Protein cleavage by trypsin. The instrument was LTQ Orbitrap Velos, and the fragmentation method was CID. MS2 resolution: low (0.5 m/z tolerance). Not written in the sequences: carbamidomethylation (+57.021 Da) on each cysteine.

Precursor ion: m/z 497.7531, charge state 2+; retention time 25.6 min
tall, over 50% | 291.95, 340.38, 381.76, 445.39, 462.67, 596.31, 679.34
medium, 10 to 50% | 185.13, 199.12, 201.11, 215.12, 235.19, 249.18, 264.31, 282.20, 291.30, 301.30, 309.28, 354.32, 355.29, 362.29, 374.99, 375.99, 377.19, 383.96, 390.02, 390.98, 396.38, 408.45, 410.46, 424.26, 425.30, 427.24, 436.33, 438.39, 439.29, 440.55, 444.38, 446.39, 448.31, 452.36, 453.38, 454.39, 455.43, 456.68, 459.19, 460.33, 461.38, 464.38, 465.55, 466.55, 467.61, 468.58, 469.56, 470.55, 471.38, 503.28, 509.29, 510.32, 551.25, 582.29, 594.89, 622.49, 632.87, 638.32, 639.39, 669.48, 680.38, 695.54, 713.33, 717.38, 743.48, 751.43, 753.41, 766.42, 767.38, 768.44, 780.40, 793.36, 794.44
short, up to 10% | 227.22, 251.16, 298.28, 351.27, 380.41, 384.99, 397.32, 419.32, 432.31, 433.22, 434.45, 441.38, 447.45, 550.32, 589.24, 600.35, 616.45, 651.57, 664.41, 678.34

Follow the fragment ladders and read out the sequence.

For precursor m/z 497.7531 and charge 2+: neutral mass 993.492 Da.

Here is the y series, read from the C-terminus and starting from water plus a proton (19.018):
y ion 185.13: +166.11 = a stretch that the mass alone does not identify
y ion 282.20: +97.07 = P
y ion 445.39: +163.19 = Y
y ion 582.29: +136.90 = H
y ion 679.34: +97.05 = P
y ion 780.40: +101.06 = T
How far from the last y ion to MH+? 214.10 = possibly D + V, or L/I + T (order not shown)

The b ladder begins at 1.007 (a proton) and is read from the N-terminus:
b2 215.12: +214.11 = possibly D + V, or L/I + T (order not shown)
b ion 550.32: +335.20 = a stretch that the mass alone does not identify
b ion 713.33: +163.01 = Y
From the last b ion to the whole peptide (MH+, less water): 263.16 = a stretch that the mass alone does not identify

These singly charged ions give only part of the sequence: {214.11}TPHYP{166.11}.

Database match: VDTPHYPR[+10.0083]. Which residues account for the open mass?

Gap 214.11 -> VD (214.095)
Gap 166.11 -> R[+10.0083] (166.109)
Peptide mass: 993.491 Da (calculated).

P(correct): 0.99
Fragment annotation: 185.13 is y1, 215.12 is b2, 282.20 is y2, 291.95 is y4 2+, 340.38 is y5 2+, 445.39 is y3, 446.39 is y3 13C, 550.32 is b5, 582.29 is y4, 679.34 is y5, 680.38 is y5 13C, 713.33 is b6, 780.40 is y6